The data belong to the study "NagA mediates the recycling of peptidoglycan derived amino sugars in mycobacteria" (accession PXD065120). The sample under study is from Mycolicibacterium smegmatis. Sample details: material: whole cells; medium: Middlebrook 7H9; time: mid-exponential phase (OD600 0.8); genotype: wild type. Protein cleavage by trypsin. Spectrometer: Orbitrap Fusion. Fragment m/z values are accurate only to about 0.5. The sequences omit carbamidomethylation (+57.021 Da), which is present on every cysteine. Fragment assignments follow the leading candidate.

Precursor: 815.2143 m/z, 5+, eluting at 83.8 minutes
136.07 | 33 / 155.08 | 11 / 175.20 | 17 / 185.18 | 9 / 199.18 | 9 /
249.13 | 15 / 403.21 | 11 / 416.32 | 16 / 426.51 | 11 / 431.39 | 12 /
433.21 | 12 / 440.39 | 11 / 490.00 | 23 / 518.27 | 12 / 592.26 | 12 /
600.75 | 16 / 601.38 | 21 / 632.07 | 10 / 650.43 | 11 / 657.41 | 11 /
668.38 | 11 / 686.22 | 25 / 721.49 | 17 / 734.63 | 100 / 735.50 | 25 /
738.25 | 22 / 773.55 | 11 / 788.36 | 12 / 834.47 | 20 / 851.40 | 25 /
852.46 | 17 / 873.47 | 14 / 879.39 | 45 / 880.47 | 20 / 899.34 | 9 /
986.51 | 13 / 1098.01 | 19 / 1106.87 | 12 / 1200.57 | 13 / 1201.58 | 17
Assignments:
734.63 y(14)++
879.39 y(8)+
136.07 immonium Y
851.40 b(8)+
738.25 b(7)+
880.47 y(8)+ isotope
852.46 b(8)+ isotope
175.20 y(1)+
600.75 y(11)++
416.32 y(4)+
249.13 b(2)-NH3+
1200.57 y(11)+
518.27 b(10)++
668.38 y(6)+
440.39 y(8)++
657.41 y(12)++
426.51 b(8)++
Top hit: QHSENAALIAEFLDGHPAVQTVLYPGLPSHPNHDVAAR
ID confidence: fairly confident, 90%
Mass error: +0.0 ppm
Cleavages seen: 10 of 37
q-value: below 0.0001
Protein: Cystathionine gamma-synthase (metB, I7GDT7)
Neutral mass: 4071.035 Da